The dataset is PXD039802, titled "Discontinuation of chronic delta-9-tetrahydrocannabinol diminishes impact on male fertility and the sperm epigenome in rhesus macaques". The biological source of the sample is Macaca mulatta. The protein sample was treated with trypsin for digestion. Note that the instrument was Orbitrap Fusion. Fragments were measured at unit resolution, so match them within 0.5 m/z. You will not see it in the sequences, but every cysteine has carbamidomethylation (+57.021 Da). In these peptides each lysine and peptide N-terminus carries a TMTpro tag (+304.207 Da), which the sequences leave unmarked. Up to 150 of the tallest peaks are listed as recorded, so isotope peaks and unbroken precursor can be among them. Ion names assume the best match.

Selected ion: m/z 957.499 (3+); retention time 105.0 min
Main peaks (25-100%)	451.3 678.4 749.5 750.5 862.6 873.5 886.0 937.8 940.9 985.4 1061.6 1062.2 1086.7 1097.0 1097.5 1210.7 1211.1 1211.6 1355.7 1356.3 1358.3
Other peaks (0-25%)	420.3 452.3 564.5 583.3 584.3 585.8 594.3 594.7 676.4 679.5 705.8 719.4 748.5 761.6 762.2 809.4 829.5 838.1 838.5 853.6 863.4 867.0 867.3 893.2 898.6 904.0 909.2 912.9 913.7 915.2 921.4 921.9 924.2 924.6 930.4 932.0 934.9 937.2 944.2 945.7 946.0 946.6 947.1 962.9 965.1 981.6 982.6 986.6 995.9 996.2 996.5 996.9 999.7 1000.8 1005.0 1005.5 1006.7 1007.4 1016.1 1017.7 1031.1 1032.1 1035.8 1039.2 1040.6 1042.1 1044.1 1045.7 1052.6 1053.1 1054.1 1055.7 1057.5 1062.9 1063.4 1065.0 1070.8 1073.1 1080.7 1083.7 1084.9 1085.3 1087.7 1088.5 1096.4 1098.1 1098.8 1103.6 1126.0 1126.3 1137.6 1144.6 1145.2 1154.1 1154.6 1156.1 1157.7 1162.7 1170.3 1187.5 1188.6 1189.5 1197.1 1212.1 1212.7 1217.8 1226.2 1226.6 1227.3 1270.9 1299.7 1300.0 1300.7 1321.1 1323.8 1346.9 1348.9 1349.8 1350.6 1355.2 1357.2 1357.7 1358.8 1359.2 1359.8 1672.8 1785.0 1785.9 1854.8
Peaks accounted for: 451.3: y1 +K, 564.5: y2 +I, 678.4: y3 +N, 749.5: y4 +A, 862.6: y5 +L, 999.7: y6 +H, 1086.7: y7 +S, 1346.9: y9 +FI, 924.2: y13++, 1096.4: y16++ +ENT, 1144.6: y17++ +P, 1226.2: y18++ +Y, 420.3: b1 +D, 583.3: b2 +Y, 809.4: b4 +PE, 1350.6: b8, 719.4: b9++ +S, 893.2: b12++ +SFI, 1005.0: b14++ +SH, 1061.6: b15++ +L, 1097.0: b16++ +A, 1154.1: b17++ +N, 1210.7: b18++ +I, 981.6: y6-H2O, 982.6: y6-NH3, 1854.8: b13-NH3, 452.3: y1 M+1, 679.5: y3 M+1, 750.5: y4 M+1, 863.4: y5 M+1, 1087.7: y7 M+1
Rank 1: DYPENTYYSSFISHLANIK - confident
Mods: only the fixed ones; Elemental formula: C120[13C]14H198N26[15N]4O39; Calculated monoisotopic mass: 2869.4784 Da; Bond coverage: 15 of 18; Measured neutral mass: 2869.475 Da; Order not fixed by the main ion series: N5-T6, F11-I12